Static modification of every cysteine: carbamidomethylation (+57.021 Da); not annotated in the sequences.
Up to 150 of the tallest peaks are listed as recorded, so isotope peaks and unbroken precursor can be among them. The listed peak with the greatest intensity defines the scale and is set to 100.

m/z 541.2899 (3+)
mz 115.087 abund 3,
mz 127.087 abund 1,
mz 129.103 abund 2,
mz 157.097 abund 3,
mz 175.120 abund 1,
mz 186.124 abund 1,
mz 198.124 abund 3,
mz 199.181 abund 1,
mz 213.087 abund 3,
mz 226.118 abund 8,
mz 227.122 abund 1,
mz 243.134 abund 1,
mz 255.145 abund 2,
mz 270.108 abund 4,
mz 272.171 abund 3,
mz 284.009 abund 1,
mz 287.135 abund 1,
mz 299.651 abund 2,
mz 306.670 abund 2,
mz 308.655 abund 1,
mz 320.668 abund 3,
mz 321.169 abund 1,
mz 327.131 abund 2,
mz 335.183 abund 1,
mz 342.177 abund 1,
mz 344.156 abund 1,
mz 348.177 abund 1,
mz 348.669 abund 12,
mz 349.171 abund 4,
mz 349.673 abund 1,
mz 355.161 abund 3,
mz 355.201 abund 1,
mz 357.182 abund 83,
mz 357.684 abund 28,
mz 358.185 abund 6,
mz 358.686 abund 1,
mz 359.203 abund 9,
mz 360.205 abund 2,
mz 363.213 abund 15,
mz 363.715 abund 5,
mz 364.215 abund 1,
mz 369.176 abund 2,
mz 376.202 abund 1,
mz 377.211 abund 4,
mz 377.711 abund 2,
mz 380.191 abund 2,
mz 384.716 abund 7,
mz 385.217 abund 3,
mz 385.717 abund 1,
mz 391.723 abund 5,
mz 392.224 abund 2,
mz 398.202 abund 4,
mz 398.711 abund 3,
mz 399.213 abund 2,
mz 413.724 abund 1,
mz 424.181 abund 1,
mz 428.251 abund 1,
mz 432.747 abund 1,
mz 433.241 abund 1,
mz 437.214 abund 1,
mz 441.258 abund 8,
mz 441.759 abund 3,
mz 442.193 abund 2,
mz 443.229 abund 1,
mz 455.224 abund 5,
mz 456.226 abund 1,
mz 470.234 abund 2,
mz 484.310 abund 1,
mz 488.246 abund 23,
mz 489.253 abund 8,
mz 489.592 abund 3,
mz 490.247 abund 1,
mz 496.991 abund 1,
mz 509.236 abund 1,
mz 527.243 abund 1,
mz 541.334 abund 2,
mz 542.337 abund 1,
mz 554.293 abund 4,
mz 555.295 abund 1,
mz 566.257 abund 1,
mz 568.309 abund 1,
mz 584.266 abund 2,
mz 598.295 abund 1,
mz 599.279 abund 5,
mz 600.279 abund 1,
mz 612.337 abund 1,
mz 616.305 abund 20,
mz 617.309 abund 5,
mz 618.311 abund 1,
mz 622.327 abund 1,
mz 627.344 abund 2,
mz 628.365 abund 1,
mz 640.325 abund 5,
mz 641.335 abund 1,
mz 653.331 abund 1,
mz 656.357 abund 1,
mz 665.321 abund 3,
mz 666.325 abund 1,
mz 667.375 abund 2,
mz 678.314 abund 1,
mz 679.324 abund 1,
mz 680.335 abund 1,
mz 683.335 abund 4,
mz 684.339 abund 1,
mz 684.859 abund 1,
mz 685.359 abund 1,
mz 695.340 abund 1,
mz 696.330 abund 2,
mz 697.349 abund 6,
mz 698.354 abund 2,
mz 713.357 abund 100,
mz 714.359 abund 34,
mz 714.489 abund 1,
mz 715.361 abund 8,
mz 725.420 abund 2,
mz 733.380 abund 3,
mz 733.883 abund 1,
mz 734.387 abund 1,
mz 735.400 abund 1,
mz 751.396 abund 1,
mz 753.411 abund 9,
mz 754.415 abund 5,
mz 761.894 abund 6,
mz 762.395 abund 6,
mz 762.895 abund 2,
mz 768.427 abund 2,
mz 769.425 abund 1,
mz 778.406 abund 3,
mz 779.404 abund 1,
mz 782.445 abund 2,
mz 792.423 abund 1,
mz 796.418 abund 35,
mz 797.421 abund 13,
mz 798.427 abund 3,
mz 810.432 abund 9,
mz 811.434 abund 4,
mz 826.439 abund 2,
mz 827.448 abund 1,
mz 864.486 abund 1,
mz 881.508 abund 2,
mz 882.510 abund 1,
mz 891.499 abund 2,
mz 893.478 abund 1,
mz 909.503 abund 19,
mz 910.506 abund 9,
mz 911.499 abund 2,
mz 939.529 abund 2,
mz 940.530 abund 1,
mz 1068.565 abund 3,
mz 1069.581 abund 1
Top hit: VGPDGKELIPQESPR
Conf.: 0.99
Lower-ranked matches: -
Modified residues: none | Explained intensity: 80% | Bonds covered: 13 of 14 | Protein match: Splicing factor ESS-2 homolog (ESS2, Q96DF8) | Observed mass: 1620.848 Da | Order taken from the database: G5-K6
What each peak is: 129.103 = a2 | 157.097 = b2 | 175.120 = y1 | 186.124 = int GK | 198.124 = int PQ-CO | 213.087 = int PD | 226.118 = int PQ | 227.122 = int PQ M+1 | 243.134 = int EL | 255.145 = y2-NH3 | 270.108 = int GPD | 272.171 = y2 | 299.651 = y5-H2O++ | 308.655 = y5++ | 327.131 = int GPDG | 348.177 = y6-H2O++ | 348.669 = y6-NH3++ | 349.171 = y6-NH3++ M+1 | 349.673 = y6-NH3++ M+2 | 355.161 = int PQE | 357.182 = y6++ | 357.684 = y6++ M+1 | 358.185 = y6++ M+2 | 358.686 = y6++ M+3 | 359.203 = y3 | 360.205 = y3 M+1 | 369.176 = b4 | 398.202 = int PDGK | 398.711 = b8++ | 399.213 = b8++ M+1 | 413.724 = y7++ | 428.251 = int GKEL | 442.193 = int PQES | 470.234 = y4-H2O | 484.310 = int KELI | 488.246 = y4 | 489.253 = y4 M+1 | 527.243 = int PDGKE | 554.293 = b6 | 555.295 = b6 M+1 | 598.295 = y5-H2O | 599.279 = y5-NH3 | 600.279 = y5-NH3 M+1 | 616.305 = y5 | 617.309 = y5 M+1 | 618.311 = y5 M+2 | 627.344 = y11++ | 640.325 = int PDGKEL | 665.321 = b7-H2O | 666.325 = b7-H2O M+1 | 683.335 = b7 | 684.339 = b7 M+1 | 684.859 = y12++ | 685.359 = y12++ M+1 | 695.340 = y6-H2O | 696.330 = y6-NH3 | 713.357 = y6 | 714.359 = y6 M+1 | 715.361 = y6 M+2 | 733.380 = y13++ | 733.883 = y13++ M+1 | 734.387 = y13++ M+2 | 761.894 = y14++ | 762.395 = y14++ M+1 | 762.895 = y14++ M+2 | 768.427 = a8 | 769.425 = a8 M+1 | 778.406 = b8-H2O | 779.404 = b8-H2O M+1 | 796.418 = b8 | 797.421 = b8 M+1 | 798.427 = b8 M+2 | 811.434 = p++ | 826.439 = y7 | 827.448 = y7 M+1 | 881.508 = a9 | 882.510 = a9 M+1 | 891.499 = b9-H2O | 909.503 = b9 | 910.506 = b9 M+1 | 939.529 = y8 | 940.530 = y8 M+1 | 1068.565 = y9

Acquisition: The sample was obtained from Homo sapiens. Proteolysis: trypsin. These are HCD spectra.